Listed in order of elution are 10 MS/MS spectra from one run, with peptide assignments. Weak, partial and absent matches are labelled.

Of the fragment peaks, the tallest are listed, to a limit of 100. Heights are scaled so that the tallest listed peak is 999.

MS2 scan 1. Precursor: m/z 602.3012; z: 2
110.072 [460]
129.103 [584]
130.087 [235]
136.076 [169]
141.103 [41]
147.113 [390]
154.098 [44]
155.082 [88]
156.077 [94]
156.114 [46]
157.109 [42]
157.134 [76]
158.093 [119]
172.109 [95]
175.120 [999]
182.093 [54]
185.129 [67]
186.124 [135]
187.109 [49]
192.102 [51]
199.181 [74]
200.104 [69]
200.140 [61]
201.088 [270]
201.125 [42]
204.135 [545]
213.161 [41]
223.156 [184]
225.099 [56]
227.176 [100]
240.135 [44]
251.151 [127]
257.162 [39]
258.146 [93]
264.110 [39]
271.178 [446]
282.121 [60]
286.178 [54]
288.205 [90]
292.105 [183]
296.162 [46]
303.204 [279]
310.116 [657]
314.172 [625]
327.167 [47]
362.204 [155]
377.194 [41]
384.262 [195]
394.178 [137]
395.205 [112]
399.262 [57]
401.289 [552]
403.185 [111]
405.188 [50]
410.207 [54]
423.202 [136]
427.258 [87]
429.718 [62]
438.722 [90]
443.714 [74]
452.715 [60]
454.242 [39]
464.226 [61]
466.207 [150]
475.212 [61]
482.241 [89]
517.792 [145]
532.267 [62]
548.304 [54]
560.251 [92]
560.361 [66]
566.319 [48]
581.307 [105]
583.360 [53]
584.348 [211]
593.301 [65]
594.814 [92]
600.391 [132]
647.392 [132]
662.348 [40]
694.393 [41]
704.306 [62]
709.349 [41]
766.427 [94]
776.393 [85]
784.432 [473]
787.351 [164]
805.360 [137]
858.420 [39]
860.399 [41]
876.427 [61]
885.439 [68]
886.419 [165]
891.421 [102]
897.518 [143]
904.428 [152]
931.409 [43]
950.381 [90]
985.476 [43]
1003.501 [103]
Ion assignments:
  147.113 y1
  362.204 y3
  548.304 y5
  662.348 y6
  776.393 y7
  891.421 y8
  200.104 b2
  129.103 y1-H2O
  130.087 y1-NH3
  257.162 y2-H2O
  258.146 y2-NH3
  182.093 b2-H2O
  296.162 b3-NH3
  410.207 b4-H2O
  172.109 a2
  593.301 prec-H2O++
Leading candidate: QALDNNSVSQK 90%
Mass error: -1.1 ppm
Bond coverage: 7 of 10
Order not fixed by the main ion series: Q1-A2, S7-V8, S9-Q10

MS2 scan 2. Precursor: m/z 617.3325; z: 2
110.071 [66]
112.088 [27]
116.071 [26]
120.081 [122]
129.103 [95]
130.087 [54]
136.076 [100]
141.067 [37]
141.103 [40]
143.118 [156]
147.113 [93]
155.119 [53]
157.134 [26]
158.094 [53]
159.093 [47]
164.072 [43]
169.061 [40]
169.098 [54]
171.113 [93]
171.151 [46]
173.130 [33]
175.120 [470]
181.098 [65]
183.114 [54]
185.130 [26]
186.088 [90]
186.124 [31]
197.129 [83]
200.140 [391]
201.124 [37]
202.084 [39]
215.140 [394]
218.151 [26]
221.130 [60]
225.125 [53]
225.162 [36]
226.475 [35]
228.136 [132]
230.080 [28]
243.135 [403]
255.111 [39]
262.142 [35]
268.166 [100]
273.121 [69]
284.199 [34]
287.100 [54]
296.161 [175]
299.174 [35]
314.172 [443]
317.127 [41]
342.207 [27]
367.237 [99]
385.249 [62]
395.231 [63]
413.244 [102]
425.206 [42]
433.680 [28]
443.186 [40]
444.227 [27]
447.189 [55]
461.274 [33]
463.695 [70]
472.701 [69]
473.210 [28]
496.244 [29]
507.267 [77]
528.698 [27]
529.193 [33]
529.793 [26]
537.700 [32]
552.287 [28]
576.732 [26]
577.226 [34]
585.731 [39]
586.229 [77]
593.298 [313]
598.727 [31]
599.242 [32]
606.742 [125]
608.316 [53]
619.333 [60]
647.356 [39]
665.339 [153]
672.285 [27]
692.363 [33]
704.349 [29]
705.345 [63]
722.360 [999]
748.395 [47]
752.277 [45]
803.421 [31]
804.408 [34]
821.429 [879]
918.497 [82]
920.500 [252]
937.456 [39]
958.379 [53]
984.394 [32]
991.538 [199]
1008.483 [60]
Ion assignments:
  175.120 y1
  507.267 y4
  608.316 y5
  665.339 y6
  722.360 y7
  821.429 y8
  920.500 y9
  991.538 y10
  243.135 b2
  314.172 b3
  413.244 b4
  158.094 y1-NH3
  704.349 y7-H2O
  803.421 y8-H2O
  804.408 y8-NH3
  225.125 b2-H2O
  296.161 b3-H2O
  395.231 b4-H2O
  215.140 a2
  385.249 a4
  143.118 int(AV-CO)
  157.134 int(LA-CO)
  171.113 int(AV)
  185.130 int(LA)
  186.088 int(GQ)
  273.121 int(GGTG)
  284.199 int(LAV)
  112.088 R-NH3 immonium
  120.081 F immonium
Leading candidate: ELAVVGGTGQFR 99%
Mass error: -0.7 ppm
Bond coverage: 8 of 11
Order not fixed by the main ion series: E1-L2, G9-F11
Looks chimeric with: NIANMVPAYDK (2+, m/z 618.31): y1 147.113, b2 228.136, y2 262.142, b3 299.174, y3 425.206, y4 496.244, y5 593.298, y6 692.363, y9 1008.483

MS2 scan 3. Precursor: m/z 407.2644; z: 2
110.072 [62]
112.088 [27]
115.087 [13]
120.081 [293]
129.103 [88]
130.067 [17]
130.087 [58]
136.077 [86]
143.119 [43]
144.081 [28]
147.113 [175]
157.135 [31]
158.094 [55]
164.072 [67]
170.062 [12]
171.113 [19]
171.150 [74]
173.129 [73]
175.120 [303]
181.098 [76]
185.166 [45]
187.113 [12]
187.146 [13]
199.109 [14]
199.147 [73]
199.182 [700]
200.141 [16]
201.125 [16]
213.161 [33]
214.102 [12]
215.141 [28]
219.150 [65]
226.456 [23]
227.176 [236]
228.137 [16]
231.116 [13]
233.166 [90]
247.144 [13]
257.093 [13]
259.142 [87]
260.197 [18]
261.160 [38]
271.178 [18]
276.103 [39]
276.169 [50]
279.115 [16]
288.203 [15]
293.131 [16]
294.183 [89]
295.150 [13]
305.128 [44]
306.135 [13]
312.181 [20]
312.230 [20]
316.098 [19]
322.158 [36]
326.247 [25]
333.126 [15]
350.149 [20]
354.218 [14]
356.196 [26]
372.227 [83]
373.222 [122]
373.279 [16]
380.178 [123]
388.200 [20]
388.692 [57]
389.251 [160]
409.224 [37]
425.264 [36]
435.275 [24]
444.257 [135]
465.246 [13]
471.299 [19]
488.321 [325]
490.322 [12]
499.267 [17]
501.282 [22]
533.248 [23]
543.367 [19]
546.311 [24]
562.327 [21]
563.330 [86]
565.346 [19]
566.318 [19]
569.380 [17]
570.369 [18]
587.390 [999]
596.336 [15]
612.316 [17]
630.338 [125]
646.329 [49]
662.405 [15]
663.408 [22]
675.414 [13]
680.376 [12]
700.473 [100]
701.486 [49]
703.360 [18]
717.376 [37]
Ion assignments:
  147.113 y1
  200.141 b2
  271.178 b3
  372.227 b4
  471.299 b5
  570.369 b6
  129.103 y1-H2O
  130.087 y1-NH3
  354.218 b4-H2O
Leading candidate: KAATVVPK 80%

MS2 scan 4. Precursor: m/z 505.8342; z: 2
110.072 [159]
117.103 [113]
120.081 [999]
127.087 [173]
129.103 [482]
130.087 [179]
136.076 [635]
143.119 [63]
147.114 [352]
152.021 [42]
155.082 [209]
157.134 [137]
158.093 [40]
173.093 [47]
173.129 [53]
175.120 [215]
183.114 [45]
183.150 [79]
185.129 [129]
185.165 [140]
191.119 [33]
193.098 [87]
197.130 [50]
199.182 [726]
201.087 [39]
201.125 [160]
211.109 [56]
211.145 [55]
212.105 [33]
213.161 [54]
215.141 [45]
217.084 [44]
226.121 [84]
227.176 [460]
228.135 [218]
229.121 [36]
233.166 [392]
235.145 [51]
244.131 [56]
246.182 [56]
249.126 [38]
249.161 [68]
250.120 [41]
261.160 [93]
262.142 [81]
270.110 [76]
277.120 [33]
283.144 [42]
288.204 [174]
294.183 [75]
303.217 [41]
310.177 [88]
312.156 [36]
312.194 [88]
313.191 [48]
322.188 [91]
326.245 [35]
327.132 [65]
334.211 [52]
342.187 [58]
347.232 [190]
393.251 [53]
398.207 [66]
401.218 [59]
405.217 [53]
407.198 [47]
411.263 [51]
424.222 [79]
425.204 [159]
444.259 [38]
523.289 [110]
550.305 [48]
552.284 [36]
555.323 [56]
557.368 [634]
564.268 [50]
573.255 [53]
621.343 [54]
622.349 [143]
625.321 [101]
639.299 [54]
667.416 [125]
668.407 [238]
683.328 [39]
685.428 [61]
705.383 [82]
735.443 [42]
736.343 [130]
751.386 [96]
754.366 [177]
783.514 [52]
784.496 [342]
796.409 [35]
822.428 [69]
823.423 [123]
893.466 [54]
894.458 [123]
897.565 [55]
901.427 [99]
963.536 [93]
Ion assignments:
  147.114 y1
  246.182 y2
  347.232 y3
  557.368 y5
  685.428 y6
  784.496 y7
  227.176 b2
  326.245 b3
  129.103 y1-H2O
  130.087 y1-NH3
  667.416 y6-H2O
  668.407 y6-NH3
  334.211 y6-H2O++
  199.182 a2
  294.183 int(PIT-H2O)
  312.194 int(PIT)
  411.263 int(PITV)
Leading candidate: LLVQPITVK 99%
Mass error: +0.3 ppm
Bond coverage: 6 of 8
Order not fixed by the main ion series: P5-I6

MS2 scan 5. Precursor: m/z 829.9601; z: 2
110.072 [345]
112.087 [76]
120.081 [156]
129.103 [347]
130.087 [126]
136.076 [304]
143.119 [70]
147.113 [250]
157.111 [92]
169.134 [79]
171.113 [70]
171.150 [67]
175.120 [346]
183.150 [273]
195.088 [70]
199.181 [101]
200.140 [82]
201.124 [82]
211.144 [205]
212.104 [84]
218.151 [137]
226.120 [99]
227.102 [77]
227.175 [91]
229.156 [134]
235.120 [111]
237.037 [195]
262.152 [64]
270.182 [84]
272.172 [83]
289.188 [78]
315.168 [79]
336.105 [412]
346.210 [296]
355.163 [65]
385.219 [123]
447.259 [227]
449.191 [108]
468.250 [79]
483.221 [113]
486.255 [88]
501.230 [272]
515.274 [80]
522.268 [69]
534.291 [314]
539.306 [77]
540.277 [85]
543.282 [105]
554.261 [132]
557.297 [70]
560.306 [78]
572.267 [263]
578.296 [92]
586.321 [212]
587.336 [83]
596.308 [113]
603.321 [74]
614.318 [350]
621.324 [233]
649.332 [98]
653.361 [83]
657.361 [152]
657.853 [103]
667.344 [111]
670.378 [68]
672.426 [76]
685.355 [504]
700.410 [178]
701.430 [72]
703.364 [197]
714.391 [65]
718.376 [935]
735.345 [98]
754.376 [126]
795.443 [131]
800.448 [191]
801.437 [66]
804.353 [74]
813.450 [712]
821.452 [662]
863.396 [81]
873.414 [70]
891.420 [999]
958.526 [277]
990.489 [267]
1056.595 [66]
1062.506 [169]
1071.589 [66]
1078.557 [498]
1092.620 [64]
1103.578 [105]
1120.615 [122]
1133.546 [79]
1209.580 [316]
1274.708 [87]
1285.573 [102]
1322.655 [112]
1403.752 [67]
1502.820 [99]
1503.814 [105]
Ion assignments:
  175.120 y1
  539.306 y5
  1056.595 y9
  1274.708 y11
  1403.752 y12
  1502.820 y13
  385.219 b3
  603.321 b5
  1120.615 b9
  657.853 b11++
  714.391 b12++
  522.268 y5-NH3
  990.489 b8-NH3
  1103.578 b9-NH3
  649.332 b11-NH3++
  1092.620 a9
  821.452 prec-NH3++
  110.072 H immonium
  112.087 R-NH3 immonium
  120.081 F immonium
  136.076 Y immonium
  1503.814 y13 iso1
Leading candidate: RVEFALQYIHGIGR 99%
Mass error: +0.2 ppm
Bond coverage: 8 of 13
Order not fixed by the main ion series: F4-A5, L6-I9, H10-G11

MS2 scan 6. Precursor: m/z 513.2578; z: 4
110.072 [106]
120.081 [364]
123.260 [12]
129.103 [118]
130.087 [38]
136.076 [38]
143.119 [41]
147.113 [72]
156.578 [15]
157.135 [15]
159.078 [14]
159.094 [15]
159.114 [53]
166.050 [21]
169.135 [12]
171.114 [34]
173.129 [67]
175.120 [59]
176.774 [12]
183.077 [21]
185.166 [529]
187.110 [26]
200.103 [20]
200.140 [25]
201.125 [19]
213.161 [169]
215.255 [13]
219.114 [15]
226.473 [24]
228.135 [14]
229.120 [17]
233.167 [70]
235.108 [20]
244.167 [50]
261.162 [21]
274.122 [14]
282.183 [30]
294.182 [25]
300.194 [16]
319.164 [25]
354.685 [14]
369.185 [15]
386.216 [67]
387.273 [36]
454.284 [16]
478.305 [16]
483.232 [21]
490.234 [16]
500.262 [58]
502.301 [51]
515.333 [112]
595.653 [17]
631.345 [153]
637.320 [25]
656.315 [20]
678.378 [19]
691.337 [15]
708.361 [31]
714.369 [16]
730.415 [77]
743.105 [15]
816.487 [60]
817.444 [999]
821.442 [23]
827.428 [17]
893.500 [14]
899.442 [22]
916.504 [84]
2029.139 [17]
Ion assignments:
  175.120 y1
  386.216 y4
  500.262 y5
  637.320 y6
  319.164 y6++
  708.361 y7
  354.685 y7++
  821.442 y8
  656.315 y12++
  200.103 b2
  369.185 y4-NH3
  483.232 y5-NH3
  691.337 y7-NH3
  183.077 b2-NH3
  110.072 H immonium
  120.081 F immonium
Leading candidate: AQGVFHVDMIMLAHNPGGR 90%
Mass error: -0.8 ppm
Bond coverage: 8 of 18
Order not fixed by the main ion series: A1-Q2, G3-V7, D8-M11, P16-G18

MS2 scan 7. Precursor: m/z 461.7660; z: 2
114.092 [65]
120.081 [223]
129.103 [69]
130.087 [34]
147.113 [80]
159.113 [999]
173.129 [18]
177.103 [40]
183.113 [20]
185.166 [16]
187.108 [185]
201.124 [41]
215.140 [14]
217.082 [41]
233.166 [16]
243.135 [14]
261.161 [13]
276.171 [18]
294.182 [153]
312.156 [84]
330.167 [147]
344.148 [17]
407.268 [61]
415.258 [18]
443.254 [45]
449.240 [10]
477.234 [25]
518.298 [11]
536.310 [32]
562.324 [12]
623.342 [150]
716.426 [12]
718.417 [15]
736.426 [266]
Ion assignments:
  147.113 y1
  294.182 y2
  407.268 y3
  536.310 y4
  623.342 y5
  736.426 y6
  187.108 b2
  129.103 y1-H2O
  130.087 y1-NH3
  276.171 y2-H2O
  518.298 y4-H2O
  718.417 y6-H2O
  159.113 a2
  173.129 int(LS-CO)
  183.113 int(LS-H2O)
  201.124 int(LS)
  215.140 int(EL-CO)
  217.082 int(SE)
  233.166 int(LF-CO)
  243.135 int(EL)
  261.161 int(LF)
  312.156 int(LSE-H2O)
  330.167 int(LSE)
  443.254 int(LSEL)
  477.234 int(SELF)
  120.081 F immonium
Leading candidate: SVLSELFK 99%
Mass error: +0.3 ppm
Bond coverage: 6 of 7
Order not fixed by the main ion series: S1-V2

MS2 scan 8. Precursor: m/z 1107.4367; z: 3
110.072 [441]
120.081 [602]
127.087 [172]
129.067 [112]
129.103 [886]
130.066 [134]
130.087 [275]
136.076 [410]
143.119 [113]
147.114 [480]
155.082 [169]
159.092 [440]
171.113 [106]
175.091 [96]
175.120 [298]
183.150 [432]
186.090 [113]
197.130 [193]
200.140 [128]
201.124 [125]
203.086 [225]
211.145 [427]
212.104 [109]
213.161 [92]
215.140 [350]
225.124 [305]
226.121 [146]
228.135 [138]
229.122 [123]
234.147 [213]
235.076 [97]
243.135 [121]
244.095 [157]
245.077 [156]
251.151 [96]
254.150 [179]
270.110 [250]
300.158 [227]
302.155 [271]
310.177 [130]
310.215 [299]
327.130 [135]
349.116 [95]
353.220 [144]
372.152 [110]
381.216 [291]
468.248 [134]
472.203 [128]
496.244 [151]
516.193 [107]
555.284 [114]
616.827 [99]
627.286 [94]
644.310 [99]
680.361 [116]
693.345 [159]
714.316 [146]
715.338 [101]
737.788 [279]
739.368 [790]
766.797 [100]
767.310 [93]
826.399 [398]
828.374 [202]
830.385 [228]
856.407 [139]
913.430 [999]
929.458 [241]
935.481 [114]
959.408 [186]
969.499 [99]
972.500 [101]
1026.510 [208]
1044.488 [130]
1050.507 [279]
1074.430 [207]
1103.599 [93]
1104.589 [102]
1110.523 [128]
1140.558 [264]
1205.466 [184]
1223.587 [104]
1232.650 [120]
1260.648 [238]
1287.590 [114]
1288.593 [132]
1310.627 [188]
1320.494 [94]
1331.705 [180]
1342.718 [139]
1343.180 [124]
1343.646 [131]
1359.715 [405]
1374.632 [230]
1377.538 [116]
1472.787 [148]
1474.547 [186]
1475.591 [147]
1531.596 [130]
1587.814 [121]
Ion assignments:
  147.114 y1
  234.147 y2
  381.216 y3
  496.244 y4
  627.286 y5
  714.316 y6
  828.374 y7
  959.408 y8
  1074.430 y9
  1205.466 y10
  1320.494 y11
  1377.538 y12
  737.788 y13++
  1531.596 y14
  644.310 b5
  830.385 b6
  929.458 b7
  1044.488 b8
  129.103 y1-H2O
  130.087 y1-NH3
  212.104 int(GPG)
  226.121 int(AGP)
  244.095 int(DAG)
  270.110 int(PGD)
  327.130 int(GPGD)
  120.081 F immonium
  159.092 W immonium
Leading candidate: VDWDKWVDEDDEADAGPGDMDMNSMDFSK 99%
Mass error: -0.6 ppm
Bond coverage: 18 of 28
Order not fixed by the main ion series: V1-K5, E9-A15
Looks chimeric with: GAGADIFFRDPLVLDENLSM[Oxidation]NISSPSSSAYK (3+, m/z 1106.54): b2 129.067, b3 186.090, y2 310.177, b5 372.152, y4 468.248, y5 555.284, y7 739.368, y8 826.399, y9 913.430, b9 935.481, y10 1026.510, b10 1050.507, y11 1140.558, b12 1260.648, y12 1287.590, b13 1359.715, y13 1374.632

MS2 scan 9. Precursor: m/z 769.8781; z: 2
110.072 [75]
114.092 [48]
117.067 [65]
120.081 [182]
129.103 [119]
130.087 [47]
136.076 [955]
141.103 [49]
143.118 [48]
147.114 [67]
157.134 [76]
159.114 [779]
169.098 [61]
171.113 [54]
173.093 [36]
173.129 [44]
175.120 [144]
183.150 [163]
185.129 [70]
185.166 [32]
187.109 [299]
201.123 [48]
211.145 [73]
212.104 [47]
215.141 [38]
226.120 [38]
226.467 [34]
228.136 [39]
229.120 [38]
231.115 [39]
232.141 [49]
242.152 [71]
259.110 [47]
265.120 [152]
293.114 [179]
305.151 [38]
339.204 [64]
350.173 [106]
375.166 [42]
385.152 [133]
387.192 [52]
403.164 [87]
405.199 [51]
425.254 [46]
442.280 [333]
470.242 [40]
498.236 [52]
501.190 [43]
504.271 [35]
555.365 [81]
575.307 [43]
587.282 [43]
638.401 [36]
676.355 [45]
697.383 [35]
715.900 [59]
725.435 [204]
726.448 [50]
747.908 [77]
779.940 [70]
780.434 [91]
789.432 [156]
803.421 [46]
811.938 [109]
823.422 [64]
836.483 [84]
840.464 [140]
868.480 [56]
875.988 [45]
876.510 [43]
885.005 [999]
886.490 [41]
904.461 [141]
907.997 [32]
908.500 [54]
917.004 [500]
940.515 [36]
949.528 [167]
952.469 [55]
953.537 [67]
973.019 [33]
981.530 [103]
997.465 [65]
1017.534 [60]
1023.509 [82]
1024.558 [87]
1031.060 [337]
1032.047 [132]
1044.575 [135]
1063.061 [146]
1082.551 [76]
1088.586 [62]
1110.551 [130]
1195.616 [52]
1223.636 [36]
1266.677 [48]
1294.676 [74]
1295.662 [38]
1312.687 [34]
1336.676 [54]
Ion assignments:
  147.114 y1
  405.199 y3
  504.271 y4
  575.307 y5
  676.355 y6
  823.422 y7
  952.469 y8
  1023.509 y9
  1223.636 y11
  259.110 b2
  403.164 b4
  587.282 b6
  129.103 y1-H2O
  130.087 y1-NH3
  387.192 y3-H2O
  385.152 b4-H2O
  498.236 b5-H2O
  231.115 a2
  375.166 a4
  120.081 F immonium
Leading candidate: [Gln->pyro-Glu]-QFGSLAEFTAVEEK 90%
Mass error: +7.5 ppm
Bond coverage: 11 of 13
Order not fixed by the main ion series: Q1-F2

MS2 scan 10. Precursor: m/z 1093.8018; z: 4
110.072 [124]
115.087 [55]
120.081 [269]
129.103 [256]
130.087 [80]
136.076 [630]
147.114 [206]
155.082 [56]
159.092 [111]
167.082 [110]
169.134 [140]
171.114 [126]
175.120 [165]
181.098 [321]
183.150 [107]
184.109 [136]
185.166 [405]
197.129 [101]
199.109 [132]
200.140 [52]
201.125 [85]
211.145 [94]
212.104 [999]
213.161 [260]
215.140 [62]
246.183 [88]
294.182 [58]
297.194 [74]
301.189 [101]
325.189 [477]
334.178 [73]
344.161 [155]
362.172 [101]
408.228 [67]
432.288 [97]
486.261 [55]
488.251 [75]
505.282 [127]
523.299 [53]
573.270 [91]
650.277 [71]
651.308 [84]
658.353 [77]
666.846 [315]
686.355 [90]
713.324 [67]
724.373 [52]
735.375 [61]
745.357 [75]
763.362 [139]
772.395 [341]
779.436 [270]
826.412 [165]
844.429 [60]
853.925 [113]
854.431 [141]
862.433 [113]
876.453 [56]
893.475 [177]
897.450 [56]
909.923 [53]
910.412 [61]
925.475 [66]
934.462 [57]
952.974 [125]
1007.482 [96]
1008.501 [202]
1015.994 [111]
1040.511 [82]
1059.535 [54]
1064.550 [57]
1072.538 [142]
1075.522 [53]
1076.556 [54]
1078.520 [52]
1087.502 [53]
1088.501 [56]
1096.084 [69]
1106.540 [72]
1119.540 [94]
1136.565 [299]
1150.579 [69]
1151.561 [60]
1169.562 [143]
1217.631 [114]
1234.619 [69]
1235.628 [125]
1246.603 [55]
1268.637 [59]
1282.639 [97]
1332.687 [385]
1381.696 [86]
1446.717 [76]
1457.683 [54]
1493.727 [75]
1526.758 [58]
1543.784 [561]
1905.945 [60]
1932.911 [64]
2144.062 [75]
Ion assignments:
  147.114 y1
  246.183 y2
  432.288 y4
  779.436 y7
  893.475 y8
  1008.501 y9
  1136.565 y10
  1235.628 y11
  1332.687 y12
  666.846 y12++
  1446.717 y13
  1543.784 y14
  772.395 y14++
  853.925 y15++
  952.974 y17++
  213.161 b2
  486.261 b5
  763.362 b8
  862.433 b9
  934.462 b18++
  1015.994 b19++
  2144.062 b20
  1072.538 b20++
  1234.619 b23++
  129.103 y1-H2O
  130.087 y1-NH3
  876.453 y8-NH3
  1119.540 y10-NH3
  1217.631 y11-H2O
  1526.758 y14-NH3
  1106.540 y20-NH3++
  745.357 b8-H2O
  844.429 b9-H2O
  1169.562 b22-NH3++
  185.166 a2
  735.375 a8
  169.134 int(VP-CO)
  171.114 int(PT-CO)
  181.098 int(PT-H2O)
  183.150 int(IP-CO)
  184.109 int(PN-CO)
  197.129 int(VP)
  199.109 int(PT)
  201.125 int(VT)
  211.145 int(IP)
  212.104 int(PN)
  325.189 int(IPN)
  344.161 int(PTY-H2O)
  362.172 int(PTY)
  408.228 int(PNPV)
  488.251 int(YIPN)
  573.270 int(PTYPN)
  651.308 int(PNPVQD)
  686.355 int(PNLPTY)
  713.324 int(PHLSDY)
  110.072 H immonium
  136.076 Y immonium
  854.431 y15++ iso1
Leading candidate: IVTGDGGYVLEDVPHLSDYIPNLPTYPNPVQDNPSYSVVK 99%
Mass error: +4.4 ppm
Bond coverage: 20 of 39
Order not fixed by the main ion series: I1-V2, T3-D5, G6-Y8, L10-D18, P21-L23, P24-T25, P34-Y36, S37-V38

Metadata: Protease for the digest: trypsin. Fragmentation technique: HCD.